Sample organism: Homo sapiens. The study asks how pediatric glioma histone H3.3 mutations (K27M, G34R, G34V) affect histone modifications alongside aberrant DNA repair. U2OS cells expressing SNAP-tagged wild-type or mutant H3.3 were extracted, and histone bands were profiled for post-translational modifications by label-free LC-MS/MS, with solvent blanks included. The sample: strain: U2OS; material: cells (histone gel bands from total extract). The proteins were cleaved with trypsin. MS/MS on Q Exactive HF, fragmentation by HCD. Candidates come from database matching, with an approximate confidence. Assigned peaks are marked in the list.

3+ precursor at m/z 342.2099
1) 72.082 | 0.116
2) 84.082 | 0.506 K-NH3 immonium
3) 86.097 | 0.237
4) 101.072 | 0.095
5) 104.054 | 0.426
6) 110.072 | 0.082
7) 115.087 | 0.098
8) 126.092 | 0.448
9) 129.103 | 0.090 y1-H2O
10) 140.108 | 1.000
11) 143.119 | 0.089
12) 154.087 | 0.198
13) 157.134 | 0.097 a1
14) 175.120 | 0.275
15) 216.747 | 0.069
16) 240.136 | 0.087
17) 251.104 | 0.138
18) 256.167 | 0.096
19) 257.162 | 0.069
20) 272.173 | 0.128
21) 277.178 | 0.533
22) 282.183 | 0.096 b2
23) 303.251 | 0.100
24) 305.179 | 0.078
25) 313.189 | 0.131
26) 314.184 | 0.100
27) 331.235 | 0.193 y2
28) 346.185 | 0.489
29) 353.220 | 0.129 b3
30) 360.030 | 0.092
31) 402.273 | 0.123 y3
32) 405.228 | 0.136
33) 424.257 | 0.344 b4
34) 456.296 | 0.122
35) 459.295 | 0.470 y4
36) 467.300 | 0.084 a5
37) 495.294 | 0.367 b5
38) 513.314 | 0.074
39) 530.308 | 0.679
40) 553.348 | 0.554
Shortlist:
* K(+56.03)PAAAAGAK(+56.03)K	45%
* K(+56.03)PAAAAGAKK(+56.03)	25%
* (+56.03)-KPAAAAGAK(+56.03)K	15%
* another sequence or form	15%
From protein: Histone H1.4 (H1-4, P10412) | Protein's organism: Homo sapiens